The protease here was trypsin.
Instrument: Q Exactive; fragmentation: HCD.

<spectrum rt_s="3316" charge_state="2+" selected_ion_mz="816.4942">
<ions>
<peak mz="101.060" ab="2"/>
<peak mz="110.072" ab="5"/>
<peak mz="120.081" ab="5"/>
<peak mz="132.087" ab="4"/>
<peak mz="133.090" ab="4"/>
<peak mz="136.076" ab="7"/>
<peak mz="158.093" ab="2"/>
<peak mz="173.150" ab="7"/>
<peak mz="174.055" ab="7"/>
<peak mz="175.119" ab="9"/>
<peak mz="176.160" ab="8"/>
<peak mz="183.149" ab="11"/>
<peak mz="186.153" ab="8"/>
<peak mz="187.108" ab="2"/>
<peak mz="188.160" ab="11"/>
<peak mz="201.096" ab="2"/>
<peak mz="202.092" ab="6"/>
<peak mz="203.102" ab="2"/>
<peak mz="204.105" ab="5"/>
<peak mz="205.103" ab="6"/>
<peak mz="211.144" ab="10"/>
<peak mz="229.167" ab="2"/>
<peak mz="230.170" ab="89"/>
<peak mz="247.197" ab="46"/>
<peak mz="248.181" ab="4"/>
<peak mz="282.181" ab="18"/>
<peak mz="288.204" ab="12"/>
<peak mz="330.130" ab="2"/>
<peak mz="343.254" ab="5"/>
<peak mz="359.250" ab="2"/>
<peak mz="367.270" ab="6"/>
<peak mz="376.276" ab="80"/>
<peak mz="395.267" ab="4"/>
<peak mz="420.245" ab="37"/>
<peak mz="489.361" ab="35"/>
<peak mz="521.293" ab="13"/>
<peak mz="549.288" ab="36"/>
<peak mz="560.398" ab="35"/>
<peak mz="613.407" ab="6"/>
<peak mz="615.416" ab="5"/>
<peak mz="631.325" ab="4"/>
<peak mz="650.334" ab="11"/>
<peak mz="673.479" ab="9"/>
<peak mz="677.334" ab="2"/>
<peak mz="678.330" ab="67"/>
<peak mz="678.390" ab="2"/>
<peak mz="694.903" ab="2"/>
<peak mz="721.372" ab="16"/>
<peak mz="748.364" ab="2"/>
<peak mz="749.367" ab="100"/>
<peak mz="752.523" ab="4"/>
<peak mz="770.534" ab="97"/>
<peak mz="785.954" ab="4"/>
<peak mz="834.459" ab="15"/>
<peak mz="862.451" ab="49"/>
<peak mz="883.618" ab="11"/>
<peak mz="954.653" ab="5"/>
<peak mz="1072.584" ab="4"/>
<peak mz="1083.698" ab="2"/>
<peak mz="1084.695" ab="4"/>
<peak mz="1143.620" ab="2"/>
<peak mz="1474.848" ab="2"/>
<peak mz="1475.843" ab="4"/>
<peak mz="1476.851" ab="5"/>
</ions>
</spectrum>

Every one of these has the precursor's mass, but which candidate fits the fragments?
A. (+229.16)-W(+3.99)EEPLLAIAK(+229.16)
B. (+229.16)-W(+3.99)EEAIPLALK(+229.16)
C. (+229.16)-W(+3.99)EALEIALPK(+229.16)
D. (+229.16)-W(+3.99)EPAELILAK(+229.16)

B.

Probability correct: 0.90
Fragment annotation:
183.149  int(IP-CO)
211.144  int(IP)
230.170  whole tag
282.181  int(AIP)
330.130  int(EEA)
359.250  y1-NH3
376.276  y1
395.267  int(AIPL)
420.245  b1
489.361  y2
521.293  a2
549.288  b2
560.398  y3
650.334  a3
673.479  y4
678.330  b3
721.372  a4
749.367  b4
770.534  y5
834.459  a5
862.451  b5
883.618  y6
954.653  y7
1072.584  b7
1083.698  y8
1143.620  b8